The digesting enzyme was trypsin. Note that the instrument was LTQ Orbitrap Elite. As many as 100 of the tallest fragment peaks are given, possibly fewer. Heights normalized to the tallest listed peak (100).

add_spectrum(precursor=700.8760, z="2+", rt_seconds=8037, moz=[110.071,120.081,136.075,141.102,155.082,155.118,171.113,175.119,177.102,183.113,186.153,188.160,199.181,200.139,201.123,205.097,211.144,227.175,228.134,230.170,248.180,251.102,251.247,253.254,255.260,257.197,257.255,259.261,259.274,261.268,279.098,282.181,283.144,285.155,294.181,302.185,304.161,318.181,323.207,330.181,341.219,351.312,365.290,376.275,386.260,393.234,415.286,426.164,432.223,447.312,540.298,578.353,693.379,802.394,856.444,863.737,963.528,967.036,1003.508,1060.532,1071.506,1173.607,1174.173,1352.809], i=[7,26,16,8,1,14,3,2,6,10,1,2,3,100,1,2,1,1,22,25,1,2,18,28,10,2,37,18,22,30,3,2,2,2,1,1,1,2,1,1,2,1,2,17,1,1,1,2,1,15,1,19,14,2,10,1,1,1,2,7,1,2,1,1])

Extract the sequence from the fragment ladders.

A precursor at m/z 700.8760 with charge 2+ means a neutral mass of 1399.737 Da.

Series: y; read from: C-terminus; start: water plus a proton (19.018):
y1 376.275: +357.257 = K(+229.16)
y2 447.312: +71.037 = A
y3 578.353: +131.041 = M
y4 693.379: +115.026 = D
y5 856.444: +163.065 = Y
y6 1003.508: +147.064 = F
y7 1060.532: +57.024 = G
y8 1173.607: +113.075 = L/I
Last y ion to MH+: 227.14 = a mass that would fit A + R, or L/I + N, or Q + V

b series (read from the N-terminus; start 1.007, a proton):
b2 228.134: +227.127 = a mass that would fit A + R, or L/I + N, or Q + V
b3 341.219: +113.085 = L/I

So far the sequence reads <227.127>LGFYDMAK[+229.1629], with masses in place of the unread parts. I and L are not distinguished.

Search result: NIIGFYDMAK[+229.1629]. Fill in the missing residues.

227.127 Da is NI, whose residues add up to 227.127.
Whole peptide: calculated 1399.737 Da, measured 1399.737.

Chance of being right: 0.99
Interpreted peaks: y1 (376.275); y2 (447.312); y3 (578.353); y4 (693.379); y5 (856.444); y6 (1003.508); y7 (1060.532); y8 (1173.607); b2 (228.134); b3 (341.219); b3-H2O (323.207); a2 (200.139); internal IG (171.113); internal GF-CO (177.102); internal II-CO (199.181); internal GF (205.097); internal II (227.175); internal YD-CO (251.102); internal YD (279.098); internal IGF (318.181); internal FYD (426.164); immonium F (120.081); immonium Y (136.075); intact tag (230.170)